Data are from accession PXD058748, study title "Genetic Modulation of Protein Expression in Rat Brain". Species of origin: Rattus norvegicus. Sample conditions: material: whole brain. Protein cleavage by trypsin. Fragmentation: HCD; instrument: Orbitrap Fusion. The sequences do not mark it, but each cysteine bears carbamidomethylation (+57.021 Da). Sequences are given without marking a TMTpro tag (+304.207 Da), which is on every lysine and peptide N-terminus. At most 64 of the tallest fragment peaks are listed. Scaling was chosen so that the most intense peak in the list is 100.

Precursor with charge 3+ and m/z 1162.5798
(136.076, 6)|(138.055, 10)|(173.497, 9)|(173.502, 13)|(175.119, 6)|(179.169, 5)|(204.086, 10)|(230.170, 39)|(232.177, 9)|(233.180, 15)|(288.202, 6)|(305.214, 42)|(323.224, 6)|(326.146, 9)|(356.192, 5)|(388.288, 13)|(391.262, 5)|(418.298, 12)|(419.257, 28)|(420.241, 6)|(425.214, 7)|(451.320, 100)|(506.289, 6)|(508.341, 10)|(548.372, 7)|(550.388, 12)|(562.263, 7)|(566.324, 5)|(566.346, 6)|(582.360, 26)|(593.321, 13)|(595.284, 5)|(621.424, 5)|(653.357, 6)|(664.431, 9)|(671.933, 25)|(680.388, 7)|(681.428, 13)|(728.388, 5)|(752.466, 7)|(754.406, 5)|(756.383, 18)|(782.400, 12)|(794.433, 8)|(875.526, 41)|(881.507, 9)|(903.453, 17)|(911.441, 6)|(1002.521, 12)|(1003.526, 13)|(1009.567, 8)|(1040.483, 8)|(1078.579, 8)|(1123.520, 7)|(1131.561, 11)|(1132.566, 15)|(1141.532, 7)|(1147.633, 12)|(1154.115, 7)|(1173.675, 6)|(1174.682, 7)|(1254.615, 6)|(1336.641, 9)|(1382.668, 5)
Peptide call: NFSEEETLQQLNQLNSCHQEAVMK 0.99
Chemical formula: C135[13C]14H239N37[15N]4O50S2
Precursor mass error: -1.0 ppm
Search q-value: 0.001
Precursor neutral mass: 3484.718 Da
Residues whose order the peaks leave open: Q10-H18
Assignments: [(451.32, "y1"), (305.21, "cleaved tag"), (419.26, "b1"), (582.36, "y2"), (681.43, "y3"), (782.40, "b4"), (881.51, "y5"), (1009.57, "y6"), (1040.48, "b6"), (1141.53, "b7"), (752.47, "y4"), (1123.52, "b7-H2O"), (911.44, "b5"), (1254.62, "b8"), (653.36, "b3"), (566.32, "b2"), (391.26, "a1"), (1382.67, "b9"), (356.19, "internal QLN"), (754.41, "a4")]